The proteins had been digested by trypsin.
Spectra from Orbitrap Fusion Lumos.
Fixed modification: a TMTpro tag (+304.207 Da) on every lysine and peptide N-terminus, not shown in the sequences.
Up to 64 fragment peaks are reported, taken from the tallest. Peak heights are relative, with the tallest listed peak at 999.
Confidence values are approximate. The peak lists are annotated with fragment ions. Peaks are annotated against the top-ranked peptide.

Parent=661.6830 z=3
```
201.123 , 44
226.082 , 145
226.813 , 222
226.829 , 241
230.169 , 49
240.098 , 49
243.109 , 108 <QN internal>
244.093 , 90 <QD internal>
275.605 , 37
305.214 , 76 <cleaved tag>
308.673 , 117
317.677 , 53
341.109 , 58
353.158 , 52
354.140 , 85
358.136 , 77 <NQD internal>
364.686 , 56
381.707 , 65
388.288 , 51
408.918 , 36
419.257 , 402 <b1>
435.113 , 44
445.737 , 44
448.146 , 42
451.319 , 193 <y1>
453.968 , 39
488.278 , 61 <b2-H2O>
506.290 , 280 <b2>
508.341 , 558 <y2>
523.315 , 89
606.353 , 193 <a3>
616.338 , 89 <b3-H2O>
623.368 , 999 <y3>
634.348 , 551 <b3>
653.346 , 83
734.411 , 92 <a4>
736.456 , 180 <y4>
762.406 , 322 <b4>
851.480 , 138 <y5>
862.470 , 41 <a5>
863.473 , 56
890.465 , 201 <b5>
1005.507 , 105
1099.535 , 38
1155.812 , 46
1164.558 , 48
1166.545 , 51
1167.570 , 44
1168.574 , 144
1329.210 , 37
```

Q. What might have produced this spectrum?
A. NSQQQNQDLN[Deamidated]GK (0.99)

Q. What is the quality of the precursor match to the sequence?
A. m/z (calc) = 661.6844; error = -2.1 ppm.

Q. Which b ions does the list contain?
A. b1, b2, b3, b4 and b5.

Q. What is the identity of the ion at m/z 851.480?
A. The peak at m/z 851.480 comes from y5, that is, the last 5 residues (DLNGK), charge 1+.